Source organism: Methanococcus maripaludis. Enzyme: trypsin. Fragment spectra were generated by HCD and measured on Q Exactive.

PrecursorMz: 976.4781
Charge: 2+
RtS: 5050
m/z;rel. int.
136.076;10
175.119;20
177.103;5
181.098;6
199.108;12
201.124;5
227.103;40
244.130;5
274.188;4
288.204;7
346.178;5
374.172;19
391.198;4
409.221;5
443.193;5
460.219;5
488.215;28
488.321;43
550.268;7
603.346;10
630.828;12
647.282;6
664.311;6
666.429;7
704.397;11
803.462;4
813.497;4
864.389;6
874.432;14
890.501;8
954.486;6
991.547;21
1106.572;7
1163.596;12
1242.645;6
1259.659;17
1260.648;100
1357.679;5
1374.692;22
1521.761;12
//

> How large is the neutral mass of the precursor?
First m/z − 1.00728, then × 2: 1950.942 Da.

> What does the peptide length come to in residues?
It has 18 residues.

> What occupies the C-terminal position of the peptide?
Residue: arginine (R).

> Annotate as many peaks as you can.
175.119 y1 +R | 288.204 y2 +L | 488.321 y4 +SL | 603.346 y5 +D | 704.397 y6 +T | 803.462 y7 +V | 890.501 y8 +S | 991.547 y9 +T | 1106.572 y10 +D | 1163.596 y11 +G | 1260.648 y12 +P | 630.828 y12^2+ | 1374.692 y13 +N | 1521.761 y14 +F | 874.432 y16^2+ +PE | 1242.645 y12-H2O | 177.103 a2 | 199.108 internal PE-CO | 201.124 internal VT | 227.103 internal PE | 374.172 internal FPE | 488.215 internal PEFN

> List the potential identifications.
GFPEFNPGDTSVTDSLLR - 99%

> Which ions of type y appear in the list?
y1, y2, y4, y5, y6, y7, y8, y9, y10, y11, y12, y13, y14 and y16.

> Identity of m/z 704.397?
The ion observed at m/z 704.397 is y6. It represents the last 6 residues (TDSLLR), charge 1+.